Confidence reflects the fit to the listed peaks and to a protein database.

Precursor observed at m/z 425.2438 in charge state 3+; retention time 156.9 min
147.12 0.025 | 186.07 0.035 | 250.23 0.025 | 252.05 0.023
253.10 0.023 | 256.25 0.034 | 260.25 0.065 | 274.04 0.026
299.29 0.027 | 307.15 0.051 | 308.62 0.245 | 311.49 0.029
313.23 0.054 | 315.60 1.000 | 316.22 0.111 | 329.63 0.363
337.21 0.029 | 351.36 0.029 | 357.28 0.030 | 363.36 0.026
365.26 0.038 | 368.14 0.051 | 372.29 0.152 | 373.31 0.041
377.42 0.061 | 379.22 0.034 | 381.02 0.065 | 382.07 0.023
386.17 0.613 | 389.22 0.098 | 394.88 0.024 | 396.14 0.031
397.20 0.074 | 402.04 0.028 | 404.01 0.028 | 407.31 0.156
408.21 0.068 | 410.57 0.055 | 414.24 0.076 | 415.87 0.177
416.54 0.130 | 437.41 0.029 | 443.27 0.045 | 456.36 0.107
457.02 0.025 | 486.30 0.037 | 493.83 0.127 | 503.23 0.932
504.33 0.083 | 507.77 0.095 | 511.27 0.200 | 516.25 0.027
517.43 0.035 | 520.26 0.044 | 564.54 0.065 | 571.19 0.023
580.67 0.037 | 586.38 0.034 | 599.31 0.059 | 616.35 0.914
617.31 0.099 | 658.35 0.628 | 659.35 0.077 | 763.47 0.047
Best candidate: GKIDPFINELK
Match confidence: 99%
Formula: C59H96N14O17 | Share of listed intensity explained: 61% | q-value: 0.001 | Neutral mass: 1272.710 Da | Termini: one end was not made by the enzyme | Order not shown by the fragments: G1-K2
Interpreted peaks: 147.12 is y1 | 260.25 is y2 | 389.22 is y3 | 503.23 is y4 | 616.35 is y5 | 308.62 is y5(2+) | 763.47 is y6 | 186.07 is b2 | 299.29 is b3 | 414.24 is b4 | 511.27 is b5 | 658.35 is b6 | 329.63 is b6(2+) | 386.17 is b7(2+) | 443.27 is b8(2+) | 507.77 is b9(2+) | 372.29 is y3-NH3 | 397.20 is b4-NH3 | 373.31 is y3-NH3 isotope | 504.33 is y4 isotope | 617.31 is y5 isotope | 659.35 is b6 isotope

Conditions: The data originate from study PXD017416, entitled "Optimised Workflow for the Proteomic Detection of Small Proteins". Experimental condition: organism: Bacillus subtilis; strain: 168 trp+; material: cells; extract: Arg-C digest; method: LTQ Orbitrap Elite, CID. The experiment used CID for fragmentation. Fragment masses are of low resolution, good to about 0.5 m/z.